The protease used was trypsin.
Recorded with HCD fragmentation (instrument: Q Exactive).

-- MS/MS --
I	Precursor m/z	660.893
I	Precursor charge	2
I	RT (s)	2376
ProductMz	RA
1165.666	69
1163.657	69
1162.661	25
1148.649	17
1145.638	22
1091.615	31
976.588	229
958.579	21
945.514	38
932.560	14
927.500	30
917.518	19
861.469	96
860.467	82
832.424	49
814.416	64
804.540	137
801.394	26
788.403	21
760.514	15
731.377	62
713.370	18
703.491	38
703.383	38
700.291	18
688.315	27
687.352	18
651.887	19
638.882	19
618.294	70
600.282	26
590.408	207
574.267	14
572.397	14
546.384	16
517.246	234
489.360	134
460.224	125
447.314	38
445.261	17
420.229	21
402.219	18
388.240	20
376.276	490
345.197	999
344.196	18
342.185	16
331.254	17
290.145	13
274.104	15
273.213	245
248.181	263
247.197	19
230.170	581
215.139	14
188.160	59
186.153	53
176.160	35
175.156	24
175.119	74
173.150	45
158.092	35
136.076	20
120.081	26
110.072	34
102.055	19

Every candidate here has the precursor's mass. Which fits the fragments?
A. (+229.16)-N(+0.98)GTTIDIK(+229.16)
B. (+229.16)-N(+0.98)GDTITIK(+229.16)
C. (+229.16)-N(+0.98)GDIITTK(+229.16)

(+229.16)-N(+0.98)GDTITIK(+229.16), option B. Looking at matched b and y ions, we get 7 for A, 13 for B and 7 for C.

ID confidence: 99%
Fragment matches:
215.139  TI internal
230.170  intact tag
274.104  GDT internal
345.197  b1
376.276  y1
402.219  b2
489.360  y2
517.246  b3
572.397  y3-18
590.408  y3
600.282  b4-18
618.294  b4
651.887  p-18^2
703.383  a5
703.491  y4
713.370  b5-18
731.377  b5
804.540  y5
814.416  b6-18
832.424  b6
917.518  a7
927.500  b7-18
945.514  b7
958.579  y7-18
976.588  y7